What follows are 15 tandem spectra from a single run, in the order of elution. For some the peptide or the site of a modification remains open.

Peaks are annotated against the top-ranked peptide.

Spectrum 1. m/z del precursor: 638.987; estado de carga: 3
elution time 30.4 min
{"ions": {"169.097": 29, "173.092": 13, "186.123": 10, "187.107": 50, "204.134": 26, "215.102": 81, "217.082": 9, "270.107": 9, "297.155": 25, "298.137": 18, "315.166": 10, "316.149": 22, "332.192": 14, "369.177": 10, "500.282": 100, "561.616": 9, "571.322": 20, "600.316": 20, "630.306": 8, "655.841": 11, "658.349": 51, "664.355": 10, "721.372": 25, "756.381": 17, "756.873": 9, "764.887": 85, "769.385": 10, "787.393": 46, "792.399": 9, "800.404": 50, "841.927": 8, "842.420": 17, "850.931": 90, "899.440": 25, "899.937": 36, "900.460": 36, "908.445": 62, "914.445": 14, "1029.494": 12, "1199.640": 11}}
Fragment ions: 169.10 is int. AP, 173.09 is int. TA, 186.12 is y2-H2O, 187.11 is a2, 204.13 is y2, 215.10 is b2, 217.08 is int. DT, 297.16 is int. PAQ, 298.14 is b3-H2O, 315.17 is y3-NH3, 316.15 is b3, 332.19 is y3, 369.18 is b4-H2O, 500.28 is y5, 571.32 is y6, 600.32 is y12++, 655.84 is y13-NH3++, 658.35 is y7, 664.36 is y13++, 721.37 is y14++, 756.38 is y15-NH3++, 756.87 is b15++, 764.89 is y15++, 769.39 is y8-H2O, 787.39 is y8, 800.40 is y16++, 841.93 is y17-H2O++, 842.42 is y17-NH3++, 850.93 is y17++, 899.44 is y18-H2O++, 899.94 is y18-NH3++, 908.45 is y18++, 1199.64 is y12
Match: VDTASNQGNKLESAPAQGK
Estimated probability: 0.99
Elemental formula: C78H131N25O31 | Calculated monoisotopic mass: 1913.9443 Da | Bond coverage: 14 of 18

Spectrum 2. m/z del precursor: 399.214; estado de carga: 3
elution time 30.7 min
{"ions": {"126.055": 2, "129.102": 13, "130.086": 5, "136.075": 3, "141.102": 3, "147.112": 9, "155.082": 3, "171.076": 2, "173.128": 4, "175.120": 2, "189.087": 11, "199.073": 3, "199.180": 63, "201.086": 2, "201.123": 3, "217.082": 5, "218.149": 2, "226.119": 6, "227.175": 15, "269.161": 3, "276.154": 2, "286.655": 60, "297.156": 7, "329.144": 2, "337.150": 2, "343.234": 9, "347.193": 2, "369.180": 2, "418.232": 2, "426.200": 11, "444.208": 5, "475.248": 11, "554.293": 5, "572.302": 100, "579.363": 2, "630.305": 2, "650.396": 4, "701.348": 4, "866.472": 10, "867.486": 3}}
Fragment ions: 129.10 is y1-H2O, 130.09 is y1-NH3, 147.11 is y1, 173.13 is a2, 201.12 is b2, 343.23 is y3, 579.36 is y5, 650.40 is y6, 866.47 is y8
Match: ISESEAVHPVK
Estimated probability: 0.90
Elemental formula: C52H86N14O18 | Calculated monoisotopic mass: 1194.6245 Da | Bond coverage: 6 of 10 | Source protein: Malonyl-CoA decarboxylase, mitochondrial (Mlycd, A0A3L7HTW1)

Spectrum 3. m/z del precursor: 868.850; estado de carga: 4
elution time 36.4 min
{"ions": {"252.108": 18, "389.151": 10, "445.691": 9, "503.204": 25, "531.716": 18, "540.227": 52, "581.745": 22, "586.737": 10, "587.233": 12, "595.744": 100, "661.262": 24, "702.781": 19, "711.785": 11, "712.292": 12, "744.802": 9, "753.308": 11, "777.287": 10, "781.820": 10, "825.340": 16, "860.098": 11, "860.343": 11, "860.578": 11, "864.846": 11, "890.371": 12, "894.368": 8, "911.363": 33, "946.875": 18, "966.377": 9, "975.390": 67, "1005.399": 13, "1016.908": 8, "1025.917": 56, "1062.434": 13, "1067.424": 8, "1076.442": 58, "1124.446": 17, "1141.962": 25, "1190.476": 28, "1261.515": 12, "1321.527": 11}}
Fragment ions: 252.11 is b2, 389.15 is b7++, 445.69 is b8++, 503.20 is b9++, 531.72 is b10++, 586.74 is b11-H2O++, 587.23 is b11-NH3++, 595.74 is b11++, 661.26 is b12++, 702.78 is b13-H2O++, 711.79 is b13++, 712.29 is b13++ isotope, 753.31 is b14-H2O++, 777.29 is b7, 781.82 is y13++, 825.34 is y14++, 860.34 is b25+++, 890.37 is b8, 894.37 is y7, 911.36 is y16++, 946.88 is y17++, 966.38 is y18-H2O++, 975.39 is y18++, 1005.40 is b9, 1016.91 is y19-H2O++, 1025.92 is y19++, 1062.43 is b10, 1067.42 is y20-H2O++, 1076.44 is y20++, 1124.45 is y9, 1141.96 is y21++, 1190.48 is b11, 1261.52 is y10, 1321.53 is b12
Match: NHGDHSELDGQMTTGAGDSEATHTENTEC(+57.02)NEK
Estimated probability: 0.99
Elemental formula: C134H206N44O61S2 | Calculated monoisotopic mass: 3471.3811 Da | Bond coverage: 16 of 31

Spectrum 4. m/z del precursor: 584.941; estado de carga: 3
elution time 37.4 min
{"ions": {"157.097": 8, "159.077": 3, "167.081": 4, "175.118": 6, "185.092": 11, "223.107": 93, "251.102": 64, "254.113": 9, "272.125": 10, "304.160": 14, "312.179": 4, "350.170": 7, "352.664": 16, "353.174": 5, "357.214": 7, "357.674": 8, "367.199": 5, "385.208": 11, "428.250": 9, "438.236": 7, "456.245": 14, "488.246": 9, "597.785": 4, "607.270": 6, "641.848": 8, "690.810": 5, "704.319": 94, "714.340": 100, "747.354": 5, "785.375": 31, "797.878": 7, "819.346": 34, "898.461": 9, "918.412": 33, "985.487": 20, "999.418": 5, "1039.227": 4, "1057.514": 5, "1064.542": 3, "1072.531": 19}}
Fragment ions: 159.08 is b2, 175.12 is y1, 312.18 is y2, 597.79 is y10++, 690.81 is y12++, 747.35 is y13++, 797.88 is y14++
Match: ASTLDAHEEASSIEHR
Estimated probability: 0.90
Elemental formula: C71H113N23O29 | Calculated monoisotopic mass: 1751.8075 Da | Bond coverage: 6 of 15

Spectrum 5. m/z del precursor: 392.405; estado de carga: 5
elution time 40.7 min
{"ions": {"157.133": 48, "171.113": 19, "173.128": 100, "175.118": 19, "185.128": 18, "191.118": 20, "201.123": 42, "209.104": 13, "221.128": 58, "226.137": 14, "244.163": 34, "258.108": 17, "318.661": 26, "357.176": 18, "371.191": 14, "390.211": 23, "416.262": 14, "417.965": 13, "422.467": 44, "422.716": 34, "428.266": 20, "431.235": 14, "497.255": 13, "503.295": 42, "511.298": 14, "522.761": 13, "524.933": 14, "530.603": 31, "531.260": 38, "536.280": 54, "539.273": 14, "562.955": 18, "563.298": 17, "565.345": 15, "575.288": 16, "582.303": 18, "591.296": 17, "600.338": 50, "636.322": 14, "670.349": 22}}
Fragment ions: 173.13 is a2, 175.12 is y1, 201.12 is b2, 244.16 is a3, 431.24 is y3, 522.76 is y8++, 530.60 is y13+++, 562.96 is y14+++, 591.30 is y9++
Match: SIAPTGHLHTVEFHQQR
Estimated probability: 0.90
Elemental formula: C86H132N28O25 | Calculated monoisotopic mass: 1956.9918 Da | Bond coverage: 7 of 16

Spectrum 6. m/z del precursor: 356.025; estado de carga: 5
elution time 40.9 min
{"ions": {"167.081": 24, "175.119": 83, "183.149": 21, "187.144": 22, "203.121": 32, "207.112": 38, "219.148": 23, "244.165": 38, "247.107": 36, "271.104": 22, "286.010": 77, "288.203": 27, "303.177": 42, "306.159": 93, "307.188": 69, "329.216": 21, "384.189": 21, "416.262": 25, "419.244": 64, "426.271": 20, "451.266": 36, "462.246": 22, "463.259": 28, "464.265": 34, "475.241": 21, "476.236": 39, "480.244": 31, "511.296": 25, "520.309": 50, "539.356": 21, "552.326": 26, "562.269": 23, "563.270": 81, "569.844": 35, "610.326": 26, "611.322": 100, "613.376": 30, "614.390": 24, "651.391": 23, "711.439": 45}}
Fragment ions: 244.17 is y2, 329.22 is b3, 520.31 is y9++, 569.84 is y10++, 614.39 is y5, 711.44 is y6
Match: VTKVPLVAEKPLKEPK
Estimated probability: 0.90
Elemental formula: C83H146N20O22 | Calculated monoisotopic mass: 1775.0921 Da | Bond coverage: 6 of 15 | Source protein: Glycine--tRNA ligase (Gars1, A0A9J7JZ26)

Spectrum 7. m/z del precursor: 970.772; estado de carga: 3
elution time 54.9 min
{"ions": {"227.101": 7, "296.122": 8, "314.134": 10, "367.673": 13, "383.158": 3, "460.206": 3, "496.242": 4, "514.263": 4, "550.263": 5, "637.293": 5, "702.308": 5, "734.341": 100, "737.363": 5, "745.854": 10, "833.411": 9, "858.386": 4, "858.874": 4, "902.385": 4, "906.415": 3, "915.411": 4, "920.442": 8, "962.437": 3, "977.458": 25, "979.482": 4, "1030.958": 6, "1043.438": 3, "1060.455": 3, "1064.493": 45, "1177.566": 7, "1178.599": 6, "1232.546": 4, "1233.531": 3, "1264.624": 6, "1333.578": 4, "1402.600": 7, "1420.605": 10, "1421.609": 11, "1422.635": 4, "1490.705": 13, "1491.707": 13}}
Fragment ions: 227.10 is int. PE, 314.13 is b6-NH3++, 367.67 is y8++, 460.21 is b4, 550.26 is y6, 637.29 is y7, 702.31 is b14-NH3++, 734.34 is y8, 745.85 is y16++, 833.41 is y9, 858.87 is b17-NH3++, 902.39 is b8, 915.41 is b18-NH3++, 920.44 is y10, 977.46 is y11, 1030.96 is b21-NH3++, 1060.46 is b10, 1064.49 is y12, 1177.57 is y13, 1232.55 is b12, 1264.62 is y14, 1333.58 is b13, 1402.60 is b14-H2O, 1420.61 is b14, 1421.61 is b14 isotope, 1490.71 is y16, 1491.71 is y16 isotope
Match: EDKSPSEESATATSPESISGSVPSSGSSGR
Estimated probability: 0.99
Elemental formula: C115H188N34O54 | Calculated monoisotopic mass: 2909.3010 Da | Bond coverage: 15 of 29

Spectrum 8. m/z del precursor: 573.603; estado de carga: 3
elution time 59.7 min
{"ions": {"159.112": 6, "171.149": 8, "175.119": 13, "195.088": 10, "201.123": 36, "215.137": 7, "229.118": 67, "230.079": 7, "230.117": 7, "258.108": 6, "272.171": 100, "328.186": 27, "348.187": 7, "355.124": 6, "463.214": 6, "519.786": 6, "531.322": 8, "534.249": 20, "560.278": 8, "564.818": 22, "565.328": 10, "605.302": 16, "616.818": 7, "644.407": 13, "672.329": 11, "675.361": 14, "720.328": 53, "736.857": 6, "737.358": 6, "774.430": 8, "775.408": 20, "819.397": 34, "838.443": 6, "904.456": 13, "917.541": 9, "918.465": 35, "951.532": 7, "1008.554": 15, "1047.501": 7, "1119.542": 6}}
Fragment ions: 230.08 is b2, 560.28 is y10++, 605.30 is y5, 616.82 is y11++, 672.33 is y12-H2O++, 736.86 is y13-NH3++, 737.36 is y13-NH3++ isotope, 775.41 is y7, 1119.54 is y10
Match: DNQELSEQGLSFSHK
Estimated probability: 0.90
Elemental formula: C72H111N21O28 | Calculated monoisotopic mass: 1717.7907 Da | Bond coverage: 5 of 14

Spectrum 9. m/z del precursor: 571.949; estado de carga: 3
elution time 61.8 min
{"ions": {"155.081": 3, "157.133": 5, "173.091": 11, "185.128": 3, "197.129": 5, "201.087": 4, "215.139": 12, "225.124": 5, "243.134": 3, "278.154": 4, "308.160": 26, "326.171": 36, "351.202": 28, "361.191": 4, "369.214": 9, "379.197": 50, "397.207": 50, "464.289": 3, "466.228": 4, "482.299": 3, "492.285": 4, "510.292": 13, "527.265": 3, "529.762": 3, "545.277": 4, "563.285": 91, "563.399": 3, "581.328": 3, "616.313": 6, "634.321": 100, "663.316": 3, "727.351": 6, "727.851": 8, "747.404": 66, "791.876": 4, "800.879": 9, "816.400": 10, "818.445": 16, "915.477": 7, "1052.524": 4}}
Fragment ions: 215.14 is a2, 225.12 is b2-H2O, 243.13 is b2, 663.32 is y11-H2O++, 727.35 is y12-H2O++, 727.85 is y12-NH3++, 791.88 is y13-H2O++, 800.88 is y13++, 816.40 is y7, 915.48 is y8, 1052.52 is b9
Match: IEQQYHVGPLEMNR
Estimated probability: 0.90
Elemental formula: C74H116N22O23S | Calculated monoisotopic mass: 1712.8304 Da | Bond coverage: 5 of 13

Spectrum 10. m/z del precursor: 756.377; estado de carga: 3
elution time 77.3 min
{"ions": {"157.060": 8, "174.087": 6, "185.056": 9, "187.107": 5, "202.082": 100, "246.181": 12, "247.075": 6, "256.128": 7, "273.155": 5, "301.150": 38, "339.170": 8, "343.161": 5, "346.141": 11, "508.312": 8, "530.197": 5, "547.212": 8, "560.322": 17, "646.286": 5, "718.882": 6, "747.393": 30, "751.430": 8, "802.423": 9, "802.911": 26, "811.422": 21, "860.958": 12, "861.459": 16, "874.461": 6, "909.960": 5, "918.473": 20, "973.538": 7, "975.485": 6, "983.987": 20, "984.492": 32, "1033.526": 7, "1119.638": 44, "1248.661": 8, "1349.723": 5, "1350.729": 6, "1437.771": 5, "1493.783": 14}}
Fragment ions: 174.09 is a2, 185.06 is b2-NH3, 202.08 is b2, 246.18 is y2, 247.08 is int. MD, 256.13 is int. PSA, 273.16 is a3, 301.15 is b3, 343.16 is int. DVQ, 346.14 is int. VMD, 508.31 is y4, 547.21 is b5, 560.32 is y10++, 646.29 is b6, 718.88 is y13++, 747.39 is y14++, 751.43 is y6, 802.42 is y15-H2O++, 802.91 is y15-NH3++, 811.42 is y15++, 860.96 is y16++, 861.46 is y16++ isotope, 909.96 is y17-NH3++, 918.47 is y17++, 975.49 is y18-NH3++, 983.99 is y18++, 984.49 is y18++ isotope, 1033.53 is y19++, 1119.64 is y10, 1349.72 is y12, 1350.73 is y12 isotope, 1493.78 is y14
Match: SNVMDVQGSTEPSAIKDYVVK
Estimated probability: 0.99
Elemental formula: C97H159N25O35S | Calculated monoisotopic mass: 2266.1151 Da | Bond coverage: 12 of 20

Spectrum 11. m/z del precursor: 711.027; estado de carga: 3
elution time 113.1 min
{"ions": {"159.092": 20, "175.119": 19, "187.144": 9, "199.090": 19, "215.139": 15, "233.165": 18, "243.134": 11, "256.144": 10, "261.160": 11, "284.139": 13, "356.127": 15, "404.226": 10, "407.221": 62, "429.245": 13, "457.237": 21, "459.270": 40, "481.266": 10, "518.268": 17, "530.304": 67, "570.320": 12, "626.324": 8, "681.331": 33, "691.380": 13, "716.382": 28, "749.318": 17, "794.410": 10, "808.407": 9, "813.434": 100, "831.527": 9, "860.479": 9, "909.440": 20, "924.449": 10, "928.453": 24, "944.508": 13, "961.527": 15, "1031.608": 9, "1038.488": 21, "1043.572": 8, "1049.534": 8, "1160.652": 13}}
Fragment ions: 159.09 is imm(W), 175.12 is y1, 233.17 is int. IF-CO, 256.14 is int. PW-CO, 261.16 is int. IF, 284.14 is int. PW, 407.22 is y8++, 429.25 is a5, 457.24 is b5, 459.27 is y5, 530.30 is y6, 570.32 is b6, 716.38 is y7, 813.43 is y8, 928.45 is y9
Match: AASNIIFSNGDLDPWAGGGIR
Estimated probability: 0.90
Elemental formula: C94H143N27O30 | Calculated monoisotopic mass: 2130.0494 Da | Bond coverage: 8 of 20

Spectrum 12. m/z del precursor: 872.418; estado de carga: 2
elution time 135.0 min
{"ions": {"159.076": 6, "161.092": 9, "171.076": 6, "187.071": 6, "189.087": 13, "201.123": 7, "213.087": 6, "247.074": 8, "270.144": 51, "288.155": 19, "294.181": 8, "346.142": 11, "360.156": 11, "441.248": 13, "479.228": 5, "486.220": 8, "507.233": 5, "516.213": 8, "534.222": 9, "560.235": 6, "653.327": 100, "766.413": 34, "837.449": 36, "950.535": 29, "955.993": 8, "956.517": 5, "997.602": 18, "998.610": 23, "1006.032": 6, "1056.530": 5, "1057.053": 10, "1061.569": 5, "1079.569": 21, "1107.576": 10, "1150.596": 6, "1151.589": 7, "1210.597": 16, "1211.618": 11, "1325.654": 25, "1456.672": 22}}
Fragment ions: 161.09 is a2, 171.08 is b2-H2O, 189.09 is b2, 213.09 is int. PD, 247.07 is int. MD, 270.14 is b3-H2O, 288.16 is b3, 294.18 is y2, 346.14 is int. VMD, 360.16 is int. PDF, 441.25 is y3, 516.21 is b5-H2O, 534.22 is b5, 653.33 is y5, 766.41 is y6, 837.45 is y7, 950.54 is y8, 1061.57 is y9-H2O, 1079.57 is y9, 1325.65 is y11, 1456.67 is y12
Match: TSVMDMELALPDFFK
Estimated probability: 0.99
Elemental formula: C79H122N16O24S2 | Calculated monoisotopic mass: 1742.8259 Da | Bond coverage: 11 of 14

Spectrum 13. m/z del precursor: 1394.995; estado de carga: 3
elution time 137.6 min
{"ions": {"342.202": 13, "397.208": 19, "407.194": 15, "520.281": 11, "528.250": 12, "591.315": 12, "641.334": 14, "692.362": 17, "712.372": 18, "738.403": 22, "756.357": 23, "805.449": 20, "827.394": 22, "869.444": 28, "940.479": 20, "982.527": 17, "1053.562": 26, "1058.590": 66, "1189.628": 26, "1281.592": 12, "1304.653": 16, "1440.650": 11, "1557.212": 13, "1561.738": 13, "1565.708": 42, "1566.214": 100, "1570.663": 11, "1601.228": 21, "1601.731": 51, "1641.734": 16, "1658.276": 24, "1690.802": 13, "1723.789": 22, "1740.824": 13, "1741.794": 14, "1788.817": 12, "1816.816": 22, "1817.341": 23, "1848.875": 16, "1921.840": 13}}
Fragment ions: 342.20 is b3, 397.21 is int. PLGE, 407.19 is y3, 520.28 is y4, 528.25 is int. PLGEM, 591.32 is y5, 641.33 is int. PLGEML, 692.36 is y6, 738.40 is b7, 805.45 is y7, 869.44 is b8, 982.53 is b9, 1053.56 is b10, 1058.59 is y10, 1189.63 is y11, 1304.65 is y12, 1557.21 is y28-NH3++, 1565.71 is y28++, 1566.21 is y28++ isotope, 1601.23 is y29++, 1601.73 is y29++ isotope, 1690.80 is y15, 1848.88 is y17
Match: LIDPLGEMLAPSWEEHATC(+57.02)LASAEEQDMPGVLTAIMEK
Estimated probability: 0.90
Elemental formula: C181H288N44O61S4 | Calculated monoisotopic mass: 4181.9669 Da | Bond coverage: 15 of 37 | Source protein: Phosphoacetylglucosamine mutase (Pgm3, G3GTC9)

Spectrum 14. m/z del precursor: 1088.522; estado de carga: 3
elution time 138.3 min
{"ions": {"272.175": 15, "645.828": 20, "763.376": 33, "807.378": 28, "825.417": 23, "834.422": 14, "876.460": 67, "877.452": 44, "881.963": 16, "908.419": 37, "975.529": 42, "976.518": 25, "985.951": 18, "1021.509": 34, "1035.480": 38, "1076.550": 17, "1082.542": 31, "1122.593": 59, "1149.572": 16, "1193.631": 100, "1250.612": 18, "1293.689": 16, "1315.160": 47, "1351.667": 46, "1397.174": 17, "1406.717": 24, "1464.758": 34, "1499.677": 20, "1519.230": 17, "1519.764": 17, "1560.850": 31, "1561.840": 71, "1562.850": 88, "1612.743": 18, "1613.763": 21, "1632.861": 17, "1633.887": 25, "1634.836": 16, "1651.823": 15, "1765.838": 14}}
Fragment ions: 1021.51 is y17++, 1082.54 is prec-H2O+++, 1315.16 is y22++, 1406.72 is y12, 1519.76 is y13, 1612.74 is b13-NH3, 1634.84 is y14, 1765.84 is y15
Match: QVEDYPVDLYYLMDLSLSMKDDLDNIR
Estimated probability: 0.60
Other candidates: none of these (prob. 0.40)
Probably mixed in: QPTELDALVFGHLYTILTTQLTSDELSEK, charge 3, m/z 1088.23; its peaks: 807.38 is y7, 1149.57 is y10, 1351.67 is y12, 1464.76 is y13

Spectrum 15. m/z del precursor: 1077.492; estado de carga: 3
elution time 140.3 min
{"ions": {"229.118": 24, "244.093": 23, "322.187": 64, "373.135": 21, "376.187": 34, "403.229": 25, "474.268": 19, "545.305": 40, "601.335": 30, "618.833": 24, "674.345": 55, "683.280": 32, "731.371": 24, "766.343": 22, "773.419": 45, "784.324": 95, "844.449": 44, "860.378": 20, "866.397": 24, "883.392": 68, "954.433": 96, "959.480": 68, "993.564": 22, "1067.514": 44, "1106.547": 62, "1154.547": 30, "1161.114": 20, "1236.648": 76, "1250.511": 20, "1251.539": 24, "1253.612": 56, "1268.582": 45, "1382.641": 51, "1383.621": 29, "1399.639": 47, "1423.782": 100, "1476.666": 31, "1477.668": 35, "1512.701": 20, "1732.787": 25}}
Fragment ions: 373.14 is int. NEE, 403.23 is y3, 474.27 is y4, 545.31 is y5, 674.35 is y6, 773.42 is y7, 844.45 is y8, 959.48 is y9, 1106.55 is y10, 1250.51 is b12, 1253.61 is y11, 1382.64 is y12, 1476.67 is b14, 1477.67 is b14 isotope
Match: FGGPDYEEGPNSLINEEEFFDAVEAALDR
Estimated probability: 0.90
Elemental formula: C143H204N34O52 | Calculated monoisotopic mass: 3229.4364 Da | Bond coverage: 12 of 28 | Source protein: Ceramide transfer protein (CERT1, Q6VVX2)
Probably mixed in: KMDLIDLEDETIDAEVMNSLAVTMDDFR, charge 3, m/z 1077.16; its peaks: 322.19 is y2, 601.34 is b5, 683.28 is y5, 784.32 is y6, 883.39 is y7, 954.43 is y8, 1067.51 is y9, 1154.55 is y10, 1399.64 is y12

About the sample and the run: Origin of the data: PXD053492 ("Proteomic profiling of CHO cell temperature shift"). Source species: Cricetulus griseus. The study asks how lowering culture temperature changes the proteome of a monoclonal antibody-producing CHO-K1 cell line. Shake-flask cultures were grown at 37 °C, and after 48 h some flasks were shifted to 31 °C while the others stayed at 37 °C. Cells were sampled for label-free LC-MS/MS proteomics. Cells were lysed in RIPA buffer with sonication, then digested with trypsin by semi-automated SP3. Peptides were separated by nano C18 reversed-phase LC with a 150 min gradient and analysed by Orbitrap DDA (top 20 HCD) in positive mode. Protease: trypsin. The instrument was Orbitrap Eclipse, and the fragmentation method was HCD.